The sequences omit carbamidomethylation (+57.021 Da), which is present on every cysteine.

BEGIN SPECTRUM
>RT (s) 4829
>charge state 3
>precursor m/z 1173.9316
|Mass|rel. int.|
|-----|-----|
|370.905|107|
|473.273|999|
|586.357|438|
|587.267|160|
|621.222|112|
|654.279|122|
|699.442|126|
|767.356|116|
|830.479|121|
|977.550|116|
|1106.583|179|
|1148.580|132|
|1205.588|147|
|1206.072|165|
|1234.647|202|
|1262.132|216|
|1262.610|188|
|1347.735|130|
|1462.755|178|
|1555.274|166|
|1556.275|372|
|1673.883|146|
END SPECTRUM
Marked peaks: {"473.273": "y5", "586.357": "y6", "587.267": "internal-PMMNI", "699.442": "y7", "830.479": "y8", "977.550": "y9", "1106.583": "y10", "1205.588": "y23^2", "1234.647": "y11", "1262.132": "y24^2", "1347.735": "y12", "1462.755": "y13", "1555.274": "y29^2"}
Ranked matches:
  VLPTPMMNIIN(+0.98)GGAHADNPIDIQEFMILPTGAK 0.35
  VLPTPMMNIINGGAHADN(+0.98)PIDIQEFMILPTGAK 0.30
Localization is not certain.
Neutral mass: 3518.773 Da

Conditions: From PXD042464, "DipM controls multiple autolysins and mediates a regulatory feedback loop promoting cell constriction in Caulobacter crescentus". The sample material stems from Caulobacter vibrioides. Recorded for this sample: strain: NA1000 derivative; material: cells; extract: anti-FLAG co-immunoprecipitation after formaldehyde crosslinking. Enzymatic digestion was performed using trypsin. Acquisition details: instrument Q Exactive Plus, fragmentation HCD.